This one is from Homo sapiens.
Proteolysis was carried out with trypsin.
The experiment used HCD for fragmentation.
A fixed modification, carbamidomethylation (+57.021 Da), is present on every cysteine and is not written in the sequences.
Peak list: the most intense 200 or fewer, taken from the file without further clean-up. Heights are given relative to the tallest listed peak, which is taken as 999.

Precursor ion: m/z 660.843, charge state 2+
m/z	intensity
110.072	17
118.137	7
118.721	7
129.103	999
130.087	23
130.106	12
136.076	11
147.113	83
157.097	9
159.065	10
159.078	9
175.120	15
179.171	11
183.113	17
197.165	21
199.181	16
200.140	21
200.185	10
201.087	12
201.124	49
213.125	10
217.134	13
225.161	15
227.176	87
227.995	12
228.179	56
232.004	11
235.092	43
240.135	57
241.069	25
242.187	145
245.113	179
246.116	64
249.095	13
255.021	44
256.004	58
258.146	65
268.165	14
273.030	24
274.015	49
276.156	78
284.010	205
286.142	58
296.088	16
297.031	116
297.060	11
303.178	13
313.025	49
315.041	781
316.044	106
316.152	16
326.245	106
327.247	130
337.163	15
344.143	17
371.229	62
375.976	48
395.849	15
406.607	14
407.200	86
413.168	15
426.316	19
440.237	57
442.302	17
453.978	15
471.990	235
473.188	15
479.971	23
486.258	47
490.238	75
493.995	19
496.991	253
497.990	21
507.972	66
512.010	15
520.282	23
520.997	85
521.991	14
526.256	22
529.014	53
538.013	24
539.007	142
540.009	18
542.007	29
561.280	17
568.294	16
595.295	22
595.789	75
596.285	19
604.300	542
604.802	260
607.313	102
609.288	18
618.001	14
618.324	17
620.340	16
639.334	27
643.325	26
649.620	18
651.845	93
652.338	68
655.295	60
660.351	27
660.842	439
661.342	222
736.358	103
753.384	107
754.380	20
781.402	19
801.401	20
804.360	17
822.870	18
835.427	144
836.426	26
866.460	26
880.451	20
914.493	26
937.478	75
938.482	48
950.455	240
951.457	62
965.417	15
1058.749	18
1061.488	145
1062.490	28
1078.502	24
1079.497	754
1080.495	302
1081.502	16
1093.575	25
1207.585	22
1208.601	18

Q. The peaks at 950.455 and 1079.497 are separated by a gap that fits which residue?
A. The gap comes to 129.042. The residue that fits is glutamine (Q) with deamidation, residue mass 129.043.

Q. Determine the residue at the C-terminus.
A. K (lysine).

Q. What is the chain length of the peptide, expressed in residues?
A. 11 residues in total.

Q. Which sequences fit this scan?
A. IKQ[Deamidated]DVESLMEK
Assignment confidence: very high
Next best: nothing close

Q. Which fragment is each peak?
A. y1-H2O (129.103) | y1-NH3 (130.087) | y1-H2O isotope (130.106) | y1 (147.113) | b2-NH3 (225.161) | b2 (242.187) | y2-H2O (258.146) | y2 (276.156) | int(VES) (316.152) | b3 (371.229) | y3 (407.200) | int(Q[Deamidated]DVE) (473.188) | b4 (486.258) | y4 (520.282) | b5-NH3 (568.294) | y10-H2O^2 (595.295) | y10-NH3^2 (595.789) | y10-NH3^2 isotope (596.285) | y10^2 (604.300) | y10^2 isotope (604.802) | y5 (607.313) | precursor^2 (660.842) | precursor^2 isotope (661.342) | y6 (736.358) | b7 (801.401) | y7 (835.427) | y7 isotope (836.426) | b8 (914.493) | y8 (950.455) | y8 isotope (951.457) | y9-H2O (1061.488) | y9-H2O isotope (1062.490) | y9 (1079.497) | y9 isotope (1080.495) | y9 2nd isotope (1081.502) | y10 (1207.585)

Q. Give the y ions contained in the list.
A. y1, y2, y3, y4, y5, y6, y7, y8, y9 and y10.

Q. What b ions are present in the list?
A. b2, b3, b4, b7 and b8.